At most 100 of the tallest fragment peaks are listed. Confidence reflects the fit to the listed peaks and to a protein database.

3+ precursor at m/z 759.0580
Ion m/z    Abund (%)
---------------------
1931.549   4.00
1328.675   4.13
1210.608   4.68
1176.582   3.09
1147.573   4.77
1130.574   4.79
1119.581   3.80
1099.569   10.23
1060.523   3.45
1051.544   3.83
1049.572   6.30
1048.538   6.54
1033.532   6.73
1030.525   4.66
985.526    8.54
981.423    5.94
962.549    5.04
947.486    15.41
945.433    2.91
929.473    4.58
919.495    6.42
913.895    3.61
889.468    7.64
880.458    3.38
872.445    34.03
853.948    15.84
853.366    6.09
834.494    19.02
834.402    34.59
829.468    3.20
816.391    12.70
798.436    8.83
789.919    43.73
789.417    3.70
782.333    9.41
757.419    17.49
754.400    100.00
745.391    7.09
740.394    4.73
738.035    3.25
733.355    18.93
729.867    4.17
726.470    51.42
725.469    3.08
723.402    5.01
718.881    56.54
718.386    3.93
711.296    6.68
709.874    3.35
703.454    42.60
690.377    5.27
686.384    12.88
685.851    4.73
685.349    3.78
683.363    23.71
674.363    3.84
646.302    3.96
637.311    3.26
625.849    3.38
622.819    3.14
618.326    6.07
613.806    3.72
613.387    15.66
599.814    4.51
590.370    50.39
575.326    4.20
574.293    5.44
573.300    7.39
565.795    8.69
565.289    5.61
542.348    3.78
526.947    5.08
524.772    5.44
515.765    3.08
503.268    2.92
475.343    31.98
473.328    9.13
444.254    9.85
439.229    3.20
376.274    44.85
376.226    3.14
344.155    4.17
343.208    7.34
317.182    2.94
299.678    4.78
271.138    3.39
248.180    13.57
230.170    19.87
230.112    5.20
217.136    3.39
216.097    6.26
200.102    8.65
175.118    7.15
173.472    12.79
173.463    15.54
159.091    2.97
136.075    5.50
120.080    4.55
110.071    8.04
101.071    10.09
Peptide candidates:
#1 [+229.1629]-SSVDDTITQNLN[+0.9840]ALETPAR [very high, 99%]
Chemical formula: C92[13C]4H160N25[15N]O37
Precursor mass error: -0.9 ppm
Intensity explained: 25%
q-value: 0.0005
Residues whose order the peaks leave open: S1-D4, P17-A18
Fragment matches:
- Q immonium, 101.071
- y1, 175.118
- intact tag, 230.170
- y3, 343.208
- int. TQN, 344.155
- y4, 444.254
- y5, 573.300
- b4, 618.326
- y6, 686.384
- b5, 733.355
- y7-17, 740.394
- y7, 757.419
- b6-18, 816.391
- b6, 834.402
- y8, 872.445
- a7, 919.495
- b7-18, 929.473
- b7, 947.486
- y9, 985.526
- b8-18, 1030.525
- b8, 1048.538
- y10, 1099.569
- b9, 1176.582
- y11-17, 1210.608
- y12, 1328.675

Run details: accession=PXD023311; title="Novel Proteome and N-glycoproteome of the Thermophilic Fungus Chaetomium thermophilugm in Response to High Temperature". The analysed material came from Thermochaetoides thermophila. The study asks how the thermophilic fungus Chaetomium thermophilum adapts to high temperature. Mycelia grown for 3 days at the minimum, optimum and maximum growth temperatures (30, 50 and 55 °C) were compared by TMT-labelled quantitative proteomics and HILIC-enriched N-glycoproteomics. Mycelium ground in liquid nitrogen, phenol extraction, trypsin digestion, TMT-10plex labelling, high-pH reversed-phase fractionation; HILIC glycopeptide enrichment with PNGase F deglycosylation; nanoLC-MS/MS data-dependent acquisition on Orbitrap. Conditions of this sample: strain: CGMCC 3.17990; material: mycelium; medium: CCM medium; time: 3 days growth; temperature: 30, 50 and 55 °C mixed in one TMT set; fraction: 4. Digestion of the proteins employed trypsin. Measured on Q Exactive Plus (HCD).